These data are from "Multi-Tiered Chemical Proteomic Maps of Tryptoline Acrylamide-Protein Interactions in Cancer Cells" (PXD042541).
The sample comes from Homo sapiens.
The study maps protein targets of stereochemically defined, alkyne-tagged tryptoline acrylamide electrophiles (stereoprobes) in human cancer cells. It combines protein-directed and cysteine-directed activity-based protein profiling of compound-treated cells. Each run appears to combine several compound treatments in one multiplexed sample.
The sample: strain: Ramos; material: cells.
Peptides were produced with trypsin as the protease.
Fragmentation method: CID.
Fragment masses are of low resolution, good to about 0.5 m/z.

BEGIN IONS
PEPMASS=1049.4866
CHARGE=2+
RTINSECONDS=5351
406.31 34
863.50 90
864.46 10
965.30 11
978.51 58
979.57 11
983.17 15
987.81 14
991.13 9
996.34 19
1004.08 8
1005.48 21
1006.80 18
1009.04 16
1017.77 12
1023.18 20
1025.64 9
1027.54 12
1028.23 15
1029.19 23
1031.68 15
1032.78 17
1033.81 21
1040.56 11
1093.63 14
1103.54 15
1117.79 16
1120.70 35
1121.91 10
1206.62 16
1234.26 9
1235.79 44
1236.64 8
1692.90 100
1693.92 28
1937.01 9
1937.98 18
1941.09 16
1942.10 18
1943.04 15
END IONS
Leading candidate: (+304.21)-TPSSNTLDDYMSC(+57.02)FR (confidence 90%)
Molecular formula: C82[13C]7H137N21[15N]2O31S2; Error: +5.7 ppm; Share of listed intensity explained: 53%; Backbone bonds with an ion: 5 of 14; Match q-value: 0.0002; Source protein: Dual specificity protein kinase TTK (TTK, P33981); Precursor neutral mass: 2096.959 Da; Stretches of unproven order: P2-T6, Y10-R15
Ion assignments:
1692.90 → y14
863.50 → y6
978.51 → y7
1235.79 → b9
1120.70 → b8
406.31 → b1
1693.92 → y14 isotope
1206.62 → y9
1093.63 → y8
1040.56 → precursor-H2O^2
979.57 → y7 isotope
864.46 → y6 isotope
1236.64 → b9 isotope